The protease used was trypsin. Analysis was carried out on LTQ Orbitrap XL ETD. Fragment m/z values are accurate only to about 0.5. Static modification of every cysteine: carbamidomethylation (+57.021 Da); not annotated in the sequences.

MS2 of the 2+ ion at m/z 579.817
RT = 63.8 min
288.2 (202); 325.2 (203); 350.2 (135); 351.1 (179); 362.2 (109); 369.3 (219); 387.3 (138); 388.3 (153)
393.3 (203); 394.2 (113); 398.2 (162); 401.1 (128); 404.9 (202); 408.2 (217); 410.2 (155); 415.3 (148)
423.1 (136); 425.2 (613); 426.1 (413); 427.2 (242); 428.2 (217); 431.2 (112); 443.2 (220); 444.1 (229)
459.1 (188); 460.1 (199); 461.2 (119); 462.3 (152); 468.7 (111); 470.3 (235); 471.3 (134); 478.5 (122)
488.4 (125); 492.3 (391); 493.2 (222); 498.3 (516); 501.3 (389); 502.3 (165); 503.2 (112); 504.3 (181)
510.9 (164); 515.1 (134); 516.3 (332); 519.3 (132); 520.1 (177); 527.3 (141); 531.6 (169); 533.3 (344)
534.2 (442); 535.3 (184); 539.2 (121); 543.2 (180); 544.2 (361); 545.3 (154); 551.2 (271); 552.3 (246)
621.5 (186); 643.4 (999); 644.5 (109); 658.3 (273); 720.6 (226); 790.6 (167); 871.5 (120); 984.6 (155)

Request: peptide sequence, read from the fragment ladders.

Precursor (2+) at m/z 579.817: neutral mass 1157.619 Da.

y-ion series, C-terminus onward, starting at 19.018 (water plus a proton):
y2 288.2: +269.2 = a gap consistent with L/I + R
y3 387.3: +99.1 = V
y4 501.3: +114.0 = N
y6 643.4: +142.1 = possibly A + A
y7 790.6: +147.2 = F
The whole peptide (MH+) lies 368.0 above the last y ion, matching a gap of unknown composition

In the b series, reading runs from the N-terminus and begins at a proton (1.007):
b(n) 516.3: +515.3 = a gap of unknown composition
b(n) 658.3: +142.0 = possibly A + A
b(n) 871.5: +213.2 = a gap consistent with G + R, or N + V
b(n) 984.6: +113.1 = L/I
Interval from the last b ion to the full peptide (MH+ less H2O): 156.0 = R

Putting the steps together: {368.0}F{142.0}NVLR. This is not a full sequence. Read L as L or I.

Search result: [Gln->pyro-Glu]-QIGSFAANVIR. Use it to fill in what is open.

The gap of 368.0 is [Gln->pyro-Glu]-QIGS, calculated 368.170.
The gap of 142.0 is AA, calculated 142.074.
Calculated mass 1157.619 Da; observed 1157.619 Da.

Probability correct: 98%
Ions assigned: 643.4 -> y6, 498.3 -> b5-H2O, 501.3 -> y4, 516.3 -> b5, 658.3 -> b7, 369.3 -> b4 or y3-H2O, 288.2 -> y2, 351.1 -> b4-H2O, 790.6 -> y7, 502.3 -> y4 M+1, 984.6 -> b10, 387.3 -> y3, 871.5 -> b9, 644.5 -> y6 M+1